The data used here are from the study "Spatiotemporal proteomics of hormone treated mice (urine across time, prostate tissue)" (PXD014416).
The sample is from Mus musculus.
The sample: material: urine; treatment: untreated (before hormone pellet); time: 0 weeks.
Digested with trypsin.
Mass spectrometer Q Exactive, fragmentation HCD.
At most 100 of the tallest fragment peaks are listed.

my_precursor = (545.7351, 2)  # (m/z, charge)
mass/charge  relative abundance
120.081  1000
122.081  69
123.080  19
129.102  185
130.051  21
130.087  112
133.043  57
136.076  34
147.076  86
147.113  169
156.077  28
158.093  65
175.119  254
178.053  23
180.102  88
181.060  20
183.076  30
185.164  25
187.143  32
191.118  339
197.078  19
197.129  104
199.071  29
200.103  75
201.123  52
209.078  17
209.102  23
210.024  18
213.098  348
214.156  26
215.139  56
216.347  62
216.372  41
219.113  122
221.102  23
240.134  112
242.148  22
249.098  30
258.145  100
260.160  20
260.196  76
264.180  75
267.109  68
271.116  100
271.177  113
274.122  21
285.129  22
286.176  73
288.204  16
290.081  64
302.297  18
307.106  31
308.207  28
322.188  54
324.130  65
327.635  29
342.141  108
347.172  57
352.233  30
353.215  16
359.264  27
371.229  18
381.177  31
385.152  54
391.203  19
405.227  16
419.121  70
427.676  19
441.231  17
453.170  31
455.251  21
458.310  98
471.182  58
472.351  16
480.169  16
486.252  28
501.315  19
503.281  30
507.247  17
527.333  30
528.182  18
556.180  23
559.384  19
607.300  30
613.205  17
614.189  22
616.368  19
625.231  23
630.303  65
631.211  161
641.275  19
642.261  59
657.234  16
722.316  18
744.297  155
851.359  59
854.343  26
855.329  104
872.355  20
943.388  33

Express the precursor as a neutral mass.
The value is 1089.456 Da, the product of (m/z − 1.00728) and 2.

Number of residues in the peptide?
9 residues in total.

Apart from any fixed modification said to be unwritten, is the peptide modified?
Yes. Modification(s): carbamidomethylation on C5.

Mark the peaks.
y(2) at 213.098 | y(3) at 342.141 | y(4) at 471.182 | y(5) at 631.211 | y(6) at 744.297 | y(7) at 872.355 | y(8) at 943.388 | b(2) at 219.113 | b(3) at 347.172 | y(3)-H2O at 324.130 | y(4)-H2O at 453.170 | y(5)-H2O at 613.205 | y(5)-H2O++ at 307.106 | y(7)-H2O at 854.343 | y(7)-NH3 at 855.329 | y(7)-H2O++ at 427.676 | a(2) at 191.118 | internal AQ at 200.103 | internal QL-CO at 214.156 | internal QL at 242.148 | internal EH-H2O at 249.098 | internal EH at 267.109 | internal LC(cam) at 274.122 | internal C(cam)E at 290.081 | internal C(cam)EE at 419.121 | internal C(cam)EEH at 556.180 | immonium F at 120.081 | immonium C(cam) at 133.043

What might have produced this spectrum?
FAQLC(cam)EEHG [firm]